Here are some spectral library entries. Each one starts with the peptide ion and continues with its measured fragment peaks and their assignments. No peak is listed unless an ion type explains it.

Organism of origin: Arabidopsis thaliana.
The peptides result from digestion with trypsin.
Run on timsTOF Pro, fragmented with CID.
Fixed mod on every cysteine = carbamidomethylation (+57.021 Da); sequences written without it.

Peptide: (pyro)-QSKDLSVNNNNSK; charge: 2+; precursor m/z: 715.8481
309.158	14	b3-H2O
424.190	44	b4-H2O
442.197	69	b4
537.268	16	b5-H2O
542.253	28	b10++
555.281	100	b5
576.268	11	y5
616.809	17	y11++
624.302	13	b6-H2O
642.319	19	b6
672.304	18	y6-H2O
690.310	25	y6
771.378	16	y7-H2O
789.394	33	y7
876.407	22	y8
989.513	13	y9
1065.489	15	b10-H2O
Assignment confidence: 99%

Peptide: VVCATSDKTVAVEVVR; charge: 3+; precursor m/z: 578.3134
420.159	9	int. CATS
481.733	4	b9++
500.820	7	y9++
502.309	8	y4
513.242	7	b5-H2O
592.841	4	y11-H2O++
601.374	23	y5
643.866	4	y12-NH3++
672.417	28	y6
687.893	12	y13++
771.490	18	y7
808.446	5	y15-H2O++
817.443	19	y15++
872.547	5	y8
1303.741	21	y12
1516.800	21	y14-H2O
1534.815	100	y14
Assignment confidence: 99%